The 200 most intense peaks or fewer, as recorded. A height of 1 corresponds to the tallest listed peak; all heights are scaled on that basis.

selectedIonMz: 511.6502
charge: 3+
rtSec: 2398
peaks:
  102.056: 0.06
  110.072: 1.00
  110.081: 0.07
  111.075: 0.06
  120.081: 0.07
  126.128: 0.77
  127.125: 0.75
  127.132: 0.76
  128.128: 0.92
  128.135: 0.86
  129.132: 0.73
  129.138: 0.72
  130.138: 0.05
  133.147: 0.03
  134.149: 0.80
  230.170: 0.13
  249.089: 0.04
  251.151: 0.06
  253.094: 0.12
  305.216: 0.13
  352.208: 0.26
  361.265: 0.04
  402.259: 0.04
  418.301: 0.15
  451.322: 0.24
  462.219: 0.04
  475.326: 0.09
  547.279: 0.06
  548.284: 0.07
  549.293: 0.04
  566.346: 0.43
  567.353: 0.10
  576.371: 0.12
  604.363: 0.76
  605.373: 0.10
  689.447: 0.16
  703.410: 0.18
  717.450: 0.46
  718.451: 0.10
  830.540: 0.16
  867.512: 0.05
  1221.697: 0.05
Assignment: [TMTpro]-LGELLHDK[TMTpro]
Reliability: very high
Not ruled out: none in contention
PTMs: a TMTpro tag on the N-terminus and a TMTpro tag on K8
Chemical formula: C57[13C]14H119N13[15N]4O19
Precursor error: +4.5 ppm
Organism: Mus musculus
Stretches of unproven order: none
Annotation: 110.072 H immonium, 128.128 tag reporter, 128.135 tag reporter, 134.149 tag reporter, 126.128 tag reporter, 604.363 b3, 127.132 tag reporter, 127.125 tag reporter, 129.132 tag reporter, 129.138 tag reporter, 717.450 b4, 566.346 y2, 352.208 y3 2+, 451.322 y1, 703.410 y3, 830.540 b5, 418.301 b1, 305.216 whole tag, 576.371 a3, 253.094 int(HD), 567.353 y2 isotope, 718.451 b4 isotope, 475.326 b2, 111.075 H immonium isotope, 102.056 E immonium, 251.151 int(LH), 130.138 tag reporter, 133.147 tag reporter

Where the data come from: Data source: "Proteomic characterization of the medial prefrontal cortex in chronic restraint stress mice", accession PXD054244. The sample was sourced from Mus musculus. Conditions of this sample: material: medial prefrontal cortex. Peptides were produced with trypsin as the protease. Which instrument? Orbitrap Fusion Lumos.